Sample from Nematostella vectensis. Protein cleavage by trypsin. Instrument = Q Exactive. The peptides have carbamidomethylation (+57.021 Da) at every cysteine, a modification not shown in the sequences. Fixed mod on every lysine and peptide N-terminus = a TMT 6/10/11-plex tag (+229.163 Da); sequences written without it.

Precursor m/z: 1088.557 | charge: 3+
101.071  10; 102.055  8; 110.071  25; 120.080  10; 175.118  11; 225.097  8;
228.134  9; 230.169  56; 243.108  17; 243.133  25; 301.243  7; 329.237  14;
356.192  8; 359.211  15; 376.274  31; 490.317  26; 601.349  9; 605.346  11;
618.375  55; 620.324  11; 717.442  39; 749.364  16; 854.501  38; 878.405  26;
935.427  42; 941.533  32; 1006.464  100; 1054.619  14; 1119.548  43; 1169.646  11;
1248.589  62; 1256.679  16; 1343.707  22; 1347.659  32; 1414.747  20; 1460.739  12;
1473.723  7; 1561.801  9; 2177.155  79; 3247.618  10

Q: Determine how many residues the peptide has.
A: It contains 25 residues.

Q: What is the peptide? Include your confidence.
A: EFNEEGALEVLNQFASSDLSHVQNK [99%]

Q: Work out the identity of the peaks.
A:
101.071  Q immonium
102.055  E immonium
110.071  H immonium
120.080  F immonium
225.097  int SH
228.134  int LN
230.169  intact tag
243.108  int NQ
243.133  int LE
356.192  int LNQ
359.211  b1
376.274  y1
490.317  y2
601.349  y3-NH3
618.375  y3
620.324  b3
717.442  y4
749.364  b4
854.501  y5
878.405  b5
935.427  b6
941.533  y6
1006.464  b7
1054.619  y7
1119.548  b8
1169.646  y8
1248.589  b9
1256.679  y9
1343.707  y10
1347.659  b10
1414.747  y11
1460.739  b11
1561.801  y12